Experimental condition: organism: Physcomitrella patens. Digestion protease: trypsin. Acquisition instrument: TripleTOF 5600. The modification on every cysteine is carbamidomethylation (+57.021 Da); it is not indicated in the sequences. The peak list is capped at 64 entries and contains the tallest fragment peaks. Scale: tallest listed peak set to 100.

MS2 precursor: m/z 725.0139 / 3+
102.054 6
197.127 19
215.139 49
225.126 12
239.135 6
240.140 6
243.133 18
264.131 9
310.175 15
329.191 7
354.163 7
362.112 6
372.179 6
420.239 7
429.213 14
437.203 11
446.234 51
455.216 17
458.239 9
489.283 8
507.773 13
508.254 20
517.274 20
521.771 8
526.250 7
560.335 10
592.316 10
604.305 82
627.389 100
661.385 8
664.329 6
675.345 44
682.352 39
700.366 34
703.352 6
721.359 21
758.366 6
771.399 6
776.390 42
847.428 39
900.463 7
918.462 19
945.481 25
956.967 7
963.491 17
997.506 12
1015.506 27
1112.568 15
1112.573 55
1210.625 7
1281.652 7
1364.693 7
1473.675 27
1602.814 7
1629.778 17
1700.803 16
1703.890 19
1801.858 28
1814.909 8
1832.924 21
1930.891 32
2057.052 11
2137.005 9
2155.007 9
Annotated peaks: 446.234 (y4), 517.274 (y5 +A), 604.305 (y6 +S), 675.345 (y7 +A), 776.390 (y8 +T), 847.428 (y9 +A), 918.462 (y10 +A), 1015.506 (y11 +P), 508.254 (y11 2+), 1112.568 (y12 +P), 1473.675 (y15 +PPS[Phospho]), 1629.778 (y16 +R), 1700.803 (y17 +A), 1801.858 (y18 +T), 1930.891 (y19 +E), 243.133 (b2 +EL), 372.179 (b3 +E), 700.366 (b6 +TAR), 429.213 (y4-NH3), 758.366 (y8-H2O), 900.463 (y10-H2O), 997.506 (y11-H2O), 1602.814 (y17-H3PO4), 1703.890 (y18-H3PO4), 1832.924 (y19-H3PO4), 225.126 (b2-H2O), 354.163 (b3-H2O), 455.216 (b4-H2O), 526.250 (b5-H2O), 682.352 (b6-H2O), 963.491 (b9-H3PO4), 102.054 (a1), 215.139 (a2), 329.191 (TAR internal), 362.112 (PPS[Phospho] internal), 458.239 (ETAR internal)
Best candidate: ELETARPPS[Phospho]PPAATASAPSSR
Assignment confidence: 0.98
Mods: phosphorylation on S9 | Formula: C88H146N27O35P | Precursor mass error: -0.6 ppm | Cleavages seen: 14 of 20 | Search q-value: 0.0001 | Observed mass: 2172.020 Da | Order not fixed by the main ion series: E1-L2, P7-S9, P18-R21